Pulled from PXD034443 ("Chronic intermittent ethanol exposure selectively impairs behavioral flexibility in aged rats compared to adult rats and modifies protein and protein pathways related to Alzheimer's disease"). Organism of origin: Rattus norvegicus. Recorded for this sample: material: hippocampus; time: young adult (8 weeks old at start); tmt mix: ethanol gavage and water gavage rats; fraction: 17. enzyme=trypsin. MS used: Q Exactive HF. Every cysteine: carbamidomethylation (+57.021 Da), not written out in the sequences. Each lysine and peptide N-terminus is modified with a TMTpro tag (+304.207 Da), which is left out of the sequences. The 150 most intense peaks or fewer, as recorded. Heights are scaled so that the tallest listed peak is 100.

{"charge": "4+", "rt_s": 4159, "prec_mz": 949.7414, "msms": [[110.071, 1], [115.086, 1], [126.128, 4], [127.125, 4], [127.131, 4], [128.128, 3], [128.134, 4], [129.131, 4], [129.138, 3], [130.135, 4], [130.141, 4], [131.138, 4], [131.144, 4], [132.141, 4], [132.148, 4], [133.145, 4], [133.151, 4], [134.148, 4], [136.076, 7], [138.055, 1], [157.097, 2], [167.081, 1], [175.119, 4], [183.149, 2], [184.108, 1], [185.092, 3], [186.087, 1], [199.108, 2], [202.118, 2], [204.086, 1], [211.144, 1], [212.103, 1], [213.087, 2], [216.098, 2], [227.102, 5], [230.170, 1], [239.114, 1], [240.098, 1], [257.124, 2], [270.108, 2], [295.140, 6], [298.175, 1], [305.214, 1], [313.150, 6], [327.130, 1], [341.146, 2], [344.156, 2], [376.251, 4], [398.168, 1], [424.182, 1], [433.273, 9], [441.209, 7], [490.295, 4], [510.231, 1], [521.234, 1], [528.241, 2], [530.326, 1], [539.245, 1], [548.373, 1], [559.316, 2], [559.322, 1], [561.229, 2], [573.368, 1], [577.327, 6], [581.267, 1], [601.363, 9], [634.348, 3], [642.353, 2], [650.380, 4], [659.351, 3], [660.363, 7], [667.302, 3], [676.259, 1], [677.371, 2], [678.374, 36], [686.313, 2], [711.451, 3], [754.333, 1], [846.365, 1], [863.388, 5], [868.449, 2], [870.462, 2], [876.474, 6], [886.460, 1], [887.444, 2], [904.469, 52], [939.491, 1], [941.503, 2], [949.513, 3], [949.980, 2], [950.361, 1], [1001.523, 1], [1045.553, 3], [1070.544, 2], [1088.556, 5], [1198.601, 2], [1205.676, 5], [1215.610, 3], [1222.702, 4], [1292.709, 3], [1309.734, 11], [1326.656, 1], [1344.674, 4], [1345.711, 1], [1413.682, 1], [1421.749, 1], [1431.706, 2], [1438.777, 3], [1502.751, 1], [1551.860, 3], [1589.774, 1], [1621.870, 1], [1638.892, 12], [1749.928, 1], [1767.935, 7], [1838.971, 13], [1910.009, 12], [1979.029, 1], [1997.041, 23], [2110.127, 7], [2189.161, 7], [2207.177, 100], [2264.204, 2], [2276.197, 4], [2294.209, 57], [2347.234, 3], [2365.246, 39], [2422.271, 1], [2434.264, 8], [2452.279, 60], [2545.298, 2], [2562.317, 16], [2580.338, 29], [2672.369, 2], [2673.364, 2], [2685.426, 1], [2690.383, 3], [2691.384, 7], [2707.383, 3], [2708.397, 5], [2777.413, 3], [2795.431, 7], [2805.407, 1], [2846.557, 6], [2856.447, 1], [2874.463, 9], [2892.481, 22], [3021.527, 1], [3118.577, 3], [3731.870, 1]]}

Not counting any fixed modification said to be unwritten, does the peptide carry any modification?
Modifications to report: none.

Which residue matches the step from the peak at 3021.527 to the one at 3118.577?
A difference of 97.050 is observed; it matches proline (P), residue mass 97.053.

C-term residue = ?
Arginine, i.e. R.

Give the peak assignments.
126.13 reporter
127.13 reporter
127.13 reporter
128.13 reporter
128.13 reporter
129.13 reporter
129.14 reporter
130.14 reporter
130.14 reporter
131.14 reporter
131.14 reporter
132.14 reporter
132.15 reporter
133.15 reporter
133.15 reporter
134.15 reporter
157.10 internal PS-CO
167.08 internal PS-H2O
175.12 y1
183.15 internal PL-CO
185.09 internal PS
199.11 internal TP
211.14 internal PL
216.10 internal SQ
227.10 internal PE
257.12 internal QQ
295.14 internal PSQ-H2O
298.18 internal SPL
305.21 whole tag
313.15 internal PSQ
344.16 internal SQQ
376.25 b1
441.21 internal PSQQ
490.30 b2
528.24 internal PSQQS
539.25 internal PEPSQ
559.32 b3-H2O
577.33 b3
650.38 a4
660.36 b4-H2O
667.30 internal PEPSQQ
678.37 b4
711.45 y7
876.47 a6
886.46 b6-H2O
887.44 b6-NH3
904.47 b6
1001.52 b7
1070.54 b8-H2O
1088.56 b8
1198.60 b9-H2O
1205.68 y12-NH3
1222.70 y12
1292.71 y13-NH3
1309.73 y13
1326.66 b10-H2O
1344.67 b10
1413.68 b11-H2O
1421.75 y14-NH3
1431.71 b11
1438.78 y14
1502.75 b12
1551.86 y15
1589.77 b13
1621.87 y16-NH3
1638.89 y16
1749.93 y17-H2O
1767.94 y17
1838.97 y18
1910.01 y19
1979.03 y20-H2O
1997.04 y20
2110.13 y21
2189.16 y22-H2O
2207.18 y22
2276.20 y23-H2O
2294.21 y23
2347.23 y24-H2O
2365.25 y24
2434.26 y25-H2O
2452.28 y25
2562.32 y26-H2O
2580.34 y26
2690.38 y27-H2O
2691.38 y27-NH3
2708.40 y27
2777.41 y28-H2O
2795.43 y28
2874.46 y29-H2O
2892.48 y29
3021.53 y30
3118.58 y31

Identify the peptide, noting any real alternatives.
ANSTPEPSQQSASPLSAAESLESPGSNRPVVAGLR [0.99]